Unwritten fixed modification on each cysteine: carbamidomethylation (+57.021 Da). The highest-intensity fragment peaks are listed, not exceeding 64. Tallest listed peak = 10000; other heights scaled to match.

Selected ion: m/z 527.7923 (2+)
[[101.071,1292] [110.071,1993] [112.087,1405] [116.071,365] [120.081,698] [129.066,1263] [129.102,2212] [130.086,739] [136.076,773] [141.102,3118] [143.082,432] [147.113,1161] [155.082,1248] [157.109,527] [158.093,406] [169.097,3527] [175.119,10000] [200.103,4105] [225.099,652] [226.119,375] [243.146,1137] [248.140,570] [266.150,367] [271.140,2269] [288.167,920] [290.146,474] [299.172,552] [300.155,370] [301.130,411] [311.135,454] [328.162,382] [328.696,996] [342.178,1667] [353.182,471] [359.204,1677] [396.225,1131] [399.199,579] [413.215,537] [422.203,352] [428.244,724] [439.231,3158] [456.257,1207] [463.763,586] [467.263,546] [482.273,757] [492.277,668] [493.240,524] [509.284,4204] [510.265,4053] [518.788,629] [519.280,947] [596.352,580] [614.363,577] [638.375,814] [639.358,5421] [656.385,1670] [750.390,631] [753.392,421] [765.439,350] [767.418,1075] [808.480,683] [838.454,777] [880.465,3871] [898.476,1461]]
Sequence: AGAAQPLRDR
Reliability: 99%
Close rivals: none found
PTMs: none | Chemical formula: C43H75N17O14 | Monoisotopic mass: 1053.5679 Da | Intensity explained: 50% | Cleavages seen: 7 of 9 | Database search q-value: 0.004 | Organism: Mus musculus | Precursor neutral mass: 1053.570 Da | Cleavage: one end was not made by the enzyme
Annotated peaks:
[[101.071,1292] [a2] [110.071,1993] [unknown] [112.087,1405] [R-NH3 immonium] [116.071,365] [unknown] [120.081,698] [unknown] [129.066,1263] [b2] [129.102,2212] [unknown] [130.086,739] [unknown] [136.076,773] [unknown] [141.102,3118] [unknown] [143.082,432] [internal-AA] [147.113,1161] [unknown] [155.082,1248] [unknown] [157.109,527] [y1-H2O] [158.093,406] [y1-NH3] [169.097,3527] [unknown] [175.119,10000] [y1] [200.103,4105] [b3] [225.099,652] [unknown] [226.119,375] [internal-QP] [243.146,1137] [a4] [248.140,570] [unknown] [266.150,367] [unknown] [271.140,2269] [b4] [288.167,920] [unknown] [290.146,474] [y2] [299.172,552] [unknown] [300.155,370] [unknown] [301.130,411] [unknown] [311.135,454] [unknown] [328.162,382] [internal-GAAQ] [328.696,996] [y5 2+] [342.178,1667] [unknown] [353.182,471] [unknown] [359.204,1677] [unknown] [396.225,1131] [unknown] [399.199,579] [b5] [413.215,537] [unknown] [422.203,352] [unknown] [428.244,724] [y7 2+] [439.231,3158] [unknown] [456.257,1207] [unknown] [463.763,586] [y8 2+] [467.263,546] [unknown] [482.273,757] [internal-PLRD] [492.277,668] [y9 2+] [493.240,524] [unknown] [509.284,4204] [unknown] [510.265,4053] [unknown] [518.788,629] [p-H2O 2+] [519.280,947] [p-NH3 2+] [596.352,580] [unknown] [614.363,577] [unknown] [638.375,814] [y5-H2O] [639.358,5421] [y5-NH3] [656.385,1670] [y5] [750.390,631] [unknown] [753.392,421] [unknown] [765.439,350] [b8] [767.418,1075] [y6-NH3] [808.480,683] [unknown] [838.454,777] [y7-NH3] [880.465,3871] [b9] [898.476,1461] [unknown]]

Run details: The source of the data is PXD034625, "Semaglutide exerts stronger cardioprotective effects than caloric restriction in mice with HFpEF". This one is from Mus musculus. Conditions of this sample: material: blood plasma. Digestion of the proteins employed trypsin. Note that fragmentation was by HCD.